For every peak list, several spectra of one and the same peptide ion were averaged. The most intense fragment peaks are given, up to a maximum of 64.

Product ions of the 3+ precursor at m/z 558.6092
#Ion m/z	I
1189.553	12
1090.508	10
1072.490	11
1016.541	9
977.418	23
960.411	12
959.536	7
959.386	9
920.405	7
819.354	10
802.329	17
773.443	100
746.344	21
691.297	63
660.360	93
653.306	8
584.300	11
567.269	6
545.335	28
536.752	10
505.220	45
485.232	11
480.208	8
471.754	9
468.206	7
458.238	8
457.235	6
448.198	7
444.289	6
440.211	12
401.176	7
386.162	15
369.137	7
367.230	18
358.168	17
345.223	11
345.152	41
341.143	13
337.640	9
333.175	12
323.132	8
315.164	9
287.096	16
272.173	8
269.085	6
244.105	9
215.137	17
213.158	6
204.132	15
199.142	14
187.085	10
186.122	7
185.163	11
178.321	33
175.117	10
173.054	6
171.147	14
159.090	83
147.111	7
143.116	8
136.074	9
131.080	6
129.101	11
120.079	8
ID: GN[Deamidated]NVVVLGTQWGDEGK 0.95
Modifications: deamidation on N2
Chemical formula: C72H112N20O26
Theoretical neutral mass: 1672.8057 Da
Matched intensity: 51%
Bonds covered: 14 of 15
Peak identities:
- 147.11: y1
- 204.13: y2
- 333.18: y3
- 448.20: y4
- 505.22: y5
- 691.30: y6
- 819.35: y7
- 920.41: y8
- 977.42: y9
- 1090.51: y10
- 173.05: b2
- 287.10: b3
- 386.16: b4
- 485.23: b5
- 584.30: b6
- 129.10: y1-H2O
- 186.12: y2-H2O
- 315.16: y3-H2O
- 244.11: y5-H2O++
- 337.64: y6-NH3++
- 802.33: y7-NH3
- 401.18: y7-H2O++
- 960.41: y9-NH3
- 480.21: y9-H2O++
- 1072.49: y10-H2O
- 536.75: y10-H2O++
- 269.09: b3-H2O
- 369.14: b4-NH3
- 468.21: b5-NH3
- 567.27: b6-NH3
- 358.17: a4
- 457.24: a5
- 171.15: int(VV-CO)
- 185.16: int(VL-CO)
- 199.14: int(VV)
- 213.16: int(VL)
- 159.09: W immonium

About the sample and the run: Sampled organism(s): Escherichia coli. The data were collected using HCD fragmentation.